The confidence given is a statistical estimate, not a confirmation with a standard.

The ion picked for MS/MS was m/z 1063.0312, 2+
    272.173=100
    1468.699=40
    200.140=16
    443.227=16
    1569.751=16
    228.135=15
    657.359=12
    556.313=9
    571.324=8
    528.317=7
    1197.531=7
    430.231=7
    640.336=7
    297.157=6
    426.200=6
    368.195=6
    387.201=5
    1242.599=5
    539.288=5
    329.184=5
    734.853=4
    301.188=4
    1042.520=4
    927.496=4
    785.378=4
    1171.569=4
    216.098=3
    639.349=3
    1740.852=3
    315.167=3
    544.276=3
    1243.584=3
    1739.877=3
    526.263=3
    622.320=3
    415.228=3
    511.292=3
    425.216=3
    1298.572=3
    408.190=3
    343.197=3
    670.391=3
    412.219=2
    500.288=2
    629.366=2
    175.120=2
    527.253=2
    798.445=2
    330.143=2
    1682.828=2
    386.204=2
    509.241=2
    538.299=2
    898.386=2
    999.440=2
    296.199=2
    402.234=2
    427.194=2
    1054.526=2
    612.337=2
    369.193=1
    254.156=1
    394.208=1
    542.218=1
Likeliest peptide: NISAGITPEAEDEQVAIDPR (high, 99%)
Modifications: none
Elemental formula: C89H145N25O35
Organism: Nitratidesulfovibrio vulgaris
Peak assignments:
y1	175.12
a2	200.14
int SAG	216.10
b2	228.14
y2	272.17
b3-H2O	297.16
b3	315.17
int ISAG	329.18
int AGIT	343.20
b4-H2O	368.20
y3-H2O	369.19
b4	386.20
y3	387.20
b5-H2O	425.22
b5-NH3	426.20
b5	443.23
y4	500.29
a6	528.32
b6-H2O	538.30
b6-NH3	539.29
b6	556.31
y5	571.32
a7	629.37
b7-H2O	639.35
b7-NH3	640.34
b7	657.36
y6	670.39
y13(2+)	734.85
y14(2+)	785.38
y7	798.45
y8	927.50
y9	1042.52
prec-NH3(2+)	1054.53
y10	1171.57
y11	1242.60
y13	1468.70
y14	1569.75
y15	1682.83

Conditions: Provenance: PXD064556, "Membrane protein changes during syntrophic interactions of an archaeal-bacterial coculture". The study covers Nitratidesulfovibrio vulgaris str. Hildenborough and Methanococcus maripaludis S2. The sample: material: whole cells; medium: CCMA medium, anaerobic, 37 °C; time: stationary phase. Proteins were proteolysed with trypsin. Fragmentation by HCD; spectra measured on Orbitrap Exploris 480.